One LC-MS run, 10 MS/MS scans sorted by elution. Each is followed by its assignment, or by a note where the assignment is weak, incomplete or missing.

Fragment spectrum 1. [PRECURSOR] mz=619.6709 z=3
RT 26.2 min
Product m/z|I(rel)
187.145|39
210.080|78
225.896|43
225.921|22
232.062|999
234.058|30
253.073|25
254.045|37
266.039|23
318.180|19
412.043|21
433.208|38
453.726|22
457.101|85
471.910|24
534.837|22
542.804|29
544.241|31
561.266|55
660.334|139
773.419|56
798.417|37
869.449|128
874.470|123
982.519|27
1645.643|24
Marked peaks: {"318.180": "y3", "433.208": "y4", "544.241": "y5-17", "561.266": "y5", "660.334": "y6", "773.419": "y7", "798.417": "b9", "869.449": "b10", "874.470": "y8"}
Match: KAGNIAADGAITIVQDGNK at M+1
Conf.: 0.90
Alternatives: none found
Mods: none; Neutral mass: 1855.991 Da (M+1 peak)

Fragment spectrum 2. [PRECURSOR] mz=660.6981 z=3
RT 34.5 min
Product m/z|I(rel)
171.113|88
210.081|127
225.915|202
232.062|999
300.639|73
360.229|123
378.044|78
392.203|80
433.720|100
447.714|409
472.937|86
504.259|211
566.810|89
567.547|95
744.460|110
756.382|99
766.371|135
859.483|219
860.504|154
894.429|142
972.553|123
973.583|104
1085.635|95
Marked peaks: {"360.229": "y4", "447.714": "b8(2+)", "504.259": "b9(2+)", "744.460": "y8", "766.371": "b7", "859.483": "y9", "894.429": "b8", "972.553": "y10", "1085.635": "y11"}
Match: YATHHGVQILDSAIIAAAK at M+1
Conf.: 0.90
Alternatives: none found
Mods: none; Neutral mass: 1979.072 Da (M+1 peak)

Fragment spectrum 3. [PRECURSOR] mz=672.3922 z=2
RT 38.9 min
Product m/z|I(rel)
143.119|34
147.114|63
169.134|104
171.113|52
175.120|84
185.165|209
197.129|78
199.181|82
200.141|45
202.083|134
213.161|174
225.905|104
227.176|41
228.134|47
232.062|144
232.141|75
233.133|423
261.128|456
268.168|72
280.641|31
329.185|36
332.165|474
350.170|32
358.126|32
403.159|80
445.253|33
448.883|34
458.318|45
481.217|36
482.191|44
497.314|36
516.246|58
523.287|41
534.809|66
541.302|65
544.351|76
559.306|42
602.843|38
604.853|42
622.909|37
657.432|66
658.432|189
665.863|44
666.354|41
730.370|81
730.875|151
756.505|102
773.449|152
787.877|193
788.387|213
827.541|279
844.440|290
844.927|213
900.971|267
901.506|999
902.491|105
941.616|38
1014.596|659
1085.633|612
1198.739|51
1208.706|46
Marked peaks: {"147.114": "y1", "200.141": "y2-18", "202.083": "b2", "403.159": "b4", "516.246": "b5", "544.351": "y5", "657.432": "y6", "658.432": "y6 iso1", "756.505": "y7", "827.541": "y8"}
Match: SNSNIAVLNVLAK at M+1
Conf.: 0.45
Alternatives: SNSNLAVLNVLAK at M+1 (confidence 0.45)
Neutral mass: 1342.770 Da (M+1 peak)

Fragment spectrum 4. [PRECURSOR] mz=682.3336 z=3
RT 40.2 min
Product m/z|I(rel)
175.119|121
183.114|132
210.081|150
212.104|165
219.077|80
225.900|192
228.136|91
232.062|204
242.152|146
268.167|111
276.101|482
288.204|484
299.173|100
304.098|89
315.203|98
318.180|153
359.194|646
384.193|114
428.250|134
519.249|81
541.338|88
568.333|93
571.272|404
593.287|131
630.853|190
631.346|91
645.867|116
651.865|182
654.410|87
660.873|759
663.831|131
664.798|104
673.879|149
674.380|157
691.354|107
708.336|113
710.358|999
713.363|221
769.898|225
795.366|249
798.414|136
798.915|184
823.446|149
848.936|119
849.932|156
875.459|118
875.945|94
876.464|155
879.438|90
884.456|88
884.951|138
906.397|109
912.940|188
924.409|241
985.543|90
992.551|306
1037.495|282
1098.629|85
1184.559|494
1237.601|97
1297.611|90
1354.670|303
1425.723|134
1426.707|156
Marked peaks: {"212.104": "b3-64", "242.152": "int. GLA", "276.101": "b3", "299.173": "int. GLAG", "318.180": "int. GLF", "359.194": "y3", "384.193": "b5-64", "519.249": "y9(2+)", "571.272": "y5", "708.336": "y6", "713.363": "y13(2+)", "769.898": "y14(2+)", "795.366": "y7", "798.414": "y15(2+)", "798.915": "y15(2+) iso1", "848.936": "y16(2+)", "875.459": "y17-18(2+)", "875.945": "y17-17(2+)", "884.456": "y17(2+)", "884.951": "y17(2+) iso1", "906.397": "y8-18", "924.409": "y8", "1037.495": "y9", "1184.559": "y10", "1354.670": "y12", "1425.723": "y13"}
Match: AGM[Oxidation]ATGLAGLFLESHPDPDK at M+2
Conf.: 0.90
Alternatives: none found
Mods: oxidation on M3; Neutral mass: 2043.979 Da (M+2 peak)

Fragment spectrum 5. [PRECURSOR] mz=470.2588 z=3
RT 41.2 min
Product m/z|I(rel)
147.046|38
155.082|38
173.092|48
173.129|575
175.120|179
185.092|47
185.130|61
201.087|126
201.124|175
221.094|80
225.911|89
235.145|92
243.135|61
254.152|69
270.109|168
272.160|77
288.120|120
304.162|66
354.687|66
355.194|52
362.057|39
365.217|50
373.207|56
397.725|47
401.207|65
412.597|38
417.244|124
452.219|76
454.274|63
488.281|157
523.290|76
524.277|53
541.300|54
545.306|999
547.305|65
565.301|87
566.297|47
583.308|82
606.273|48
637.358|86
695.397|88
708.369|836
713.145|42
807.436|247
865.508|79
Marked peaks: {"173.092": "int. AE-28", "173.129": "a2", "175.120": "y1", "185.130": "int. IA", "201.087": "int. AE", "201.124": "b2", "221.094": "int. YG", "243.135": "int. LE", "254.152": "b3-18", "270.109": "int. AES-18", "272.160": "b3", "288.120": "int. AES", "304.162": "y2", "354.687": "y6(2+)", "373.207": "a4", "401.207": "b4", "417.244": "y3", "488.281": "y4", "545.306": "y5", "583.308": "b6-18", "708.369": "y6", "807.436": "y7"}
Match: SIAESIVYGALER at M+1
Conf.: 0.99
Alternatives: none found
Mods: none; Neutral mass: 1407.755 Da (M+1 peak)

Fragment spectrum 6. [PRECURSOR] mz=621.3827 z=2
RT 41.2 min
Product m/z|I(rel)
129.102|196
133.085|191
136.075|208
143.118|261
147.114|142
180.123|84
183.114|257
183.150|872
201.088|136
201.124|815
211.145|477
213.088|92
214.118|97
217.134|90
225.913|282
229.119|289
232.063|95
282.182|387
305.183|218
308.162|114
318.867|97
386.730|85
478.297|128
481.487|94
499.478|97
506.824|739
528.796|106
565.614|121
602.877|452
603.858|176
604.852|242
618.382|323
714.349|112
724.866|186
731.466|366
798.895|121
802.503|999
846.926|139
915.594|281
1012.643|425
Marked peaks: {"129.102": "y1-18", "147.114": "y1", "183.150": "int. PL-28", "201.124": "a2", "211.145": "int. PL", "229.119": "b2", "282.182": "int. PLA", "305.183": "y3", "308.162": "b3-18", "506.824": "y10(2+)", "618.382": "y6", "731.466": "y7", "802.503": "y8", "915.594": "y9", "1012.643": "y10"}
Match: EVPLALTLVASK at M+1
Conf.: 0.99
Alternatives: none found
Mods: none; Neutral mass: 1240.751 Da (M+1 peak)

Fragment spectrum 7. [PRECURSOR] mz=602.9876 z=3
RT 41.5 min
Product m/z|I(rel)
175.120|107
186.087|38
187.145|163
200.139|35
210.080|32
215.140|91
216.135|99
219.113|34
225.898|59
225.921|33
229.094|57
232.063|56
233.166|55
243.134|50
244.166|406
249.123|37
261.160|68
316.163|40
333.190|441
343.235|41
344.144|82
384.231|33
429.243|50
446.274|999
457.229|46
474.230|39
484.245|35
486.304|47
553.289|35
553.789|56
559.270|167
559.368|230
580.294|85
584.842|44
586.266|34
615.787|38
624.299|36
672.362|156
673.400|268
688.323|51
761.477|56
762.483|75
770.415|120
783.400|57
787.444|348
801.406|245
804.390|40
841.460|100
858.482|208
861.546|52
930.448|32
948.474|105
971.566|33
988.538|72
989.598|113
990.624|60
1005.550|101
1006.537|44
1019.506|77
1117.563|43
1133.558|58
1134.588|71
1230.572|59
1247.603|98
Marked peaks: {"175.120": "y1", "186.087": "int. AN", "215.140": "int. IE-28", "216.135": "b2", "219.113": "int. FA", "229.094": "int. NN", "243.134": "int. IE", "316.163": "y3-17", "333.190": "y3", "344.144": "int. EDV", "429.243": "y4-17", "446.274": "y4", "457.229": "int. EDVI", "559.270": "b5", "615.787": "b11-17(2+)", "624.299": "b11(2+)", "672.362": "b6", "673.400": "y6", "770.415": "y7-17", "783.400": "b7-18", "787.444": "y7", "801.406": "b7", "841.460": "y8-17", "858.482": "y8", "930.448": "b8-18", "948.474": "b8", "988.538": "y9-17", "1005.550": "y9", "1019.506": "b9", "1117.563": "y10-17", "1133.558": "b10", "1134.588": "y10", "1230.572": "b11-17", "1247.603": "b11"}
Match: SKEDVIEFANNIIGTR at M+1
Conf.: 0.99
Alternatives: none found
Mods: none; Neutral mass: 1805.941 Da (M+1 peak)

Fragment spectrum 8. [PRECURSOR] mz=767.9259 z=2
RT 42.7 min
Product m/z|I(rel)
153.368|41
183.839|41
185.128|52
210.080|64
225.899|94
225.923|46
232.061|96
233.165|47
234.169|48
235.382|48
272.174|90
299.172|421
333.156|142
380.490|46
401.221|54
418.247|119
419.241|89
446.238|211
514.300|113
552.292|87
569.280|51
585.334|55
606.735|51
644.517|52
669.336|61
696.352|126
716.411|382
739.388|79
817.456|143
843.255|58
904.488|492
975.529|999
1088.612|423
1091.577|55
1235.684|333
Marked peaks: {"185.128": "int. IA", "272.174": "y2", "299.172": "b3", "333.156": "int. GQF", "418.247": "a4", "419.241": "y3", "446.238": "b4", "716.411": "y6", "817.456": "y7", "904.488": "y8", "975.529": "y9", "1088.612": "y10", "1235.684": "y11"}
Match: LGQFIASTPSLFPR at M+1
Conf.: 0.99
Alternatives: none found
Mods: none; Neutral mass: 1533.837 Da (M+1 peak)

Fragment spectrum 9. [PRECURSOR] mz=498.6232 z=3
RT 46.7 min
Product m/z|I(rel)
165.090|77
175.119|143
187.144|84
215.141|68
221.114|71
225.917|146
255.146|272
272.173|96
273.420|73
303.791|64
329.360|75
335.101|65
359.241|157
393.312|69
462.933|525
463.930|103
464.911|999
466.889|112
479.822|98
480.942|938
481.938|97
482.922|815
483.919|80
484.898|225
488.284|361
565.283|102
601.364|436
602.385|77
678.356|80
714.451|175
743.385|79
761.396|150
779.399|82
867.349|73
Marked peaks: {"175.119": "y1", "359.241": "y3", "488.284": "y4", "601.364": "y5", "678.356": "b6", "714.451": "y6", "761.396": "b7-18", "779.399": "b7"}
Match: EHQGLLTLLEIAR at M+1
Conf.: 0.99
Alternatives: none found
Mods: none; Neutral mass: 1492.848 Da (M+1 peak)

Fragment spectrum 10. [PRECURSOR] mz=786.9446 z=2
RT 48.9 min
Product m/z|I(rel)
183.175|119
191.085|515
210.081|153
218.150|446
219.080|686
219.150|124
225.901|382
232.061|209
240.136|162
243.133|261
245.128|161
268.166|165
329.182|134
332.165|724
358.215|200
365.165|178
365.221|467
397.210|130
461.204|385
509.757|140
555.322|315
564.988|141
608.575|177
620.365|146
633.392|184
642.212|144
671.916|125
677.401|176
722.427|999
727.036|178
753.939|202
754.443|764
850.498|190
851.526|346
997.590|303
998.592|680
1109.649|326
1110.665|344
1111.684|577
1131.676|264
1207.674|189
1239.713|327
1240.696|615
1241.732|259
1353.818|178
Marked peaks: {"191.085": "a2", "218.150": "y2", "219.080": "b2", "268.166": "b3-64", "332.165": "b3", "358.215": "int. PFI", "365.221": "y3", "397.210": "b4-64", "461.204": "b4", "620.365": "y10(2+)", "722.427": "y6", "753.939": "precursor-64(2+)", "754.443": "precursor-64(2+) iso1", "997.590": "y8", "998.592": "y8 iso1", "1110.665": "y9", "1239.713": "y10"}
Match: M[Oxidation]ALELFKPFIFAK at M+2
Conf.: 0.99
Alternatives: none found
Mods: oxidation on M1; Neutral mass: 1571.875 Da (M+2 peak)

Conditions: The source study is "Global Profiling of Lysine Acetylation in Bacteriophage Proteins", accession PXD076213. Peptides were produced with trypsin as the protease. These are HCD spectra acquired on Q Exactive HF.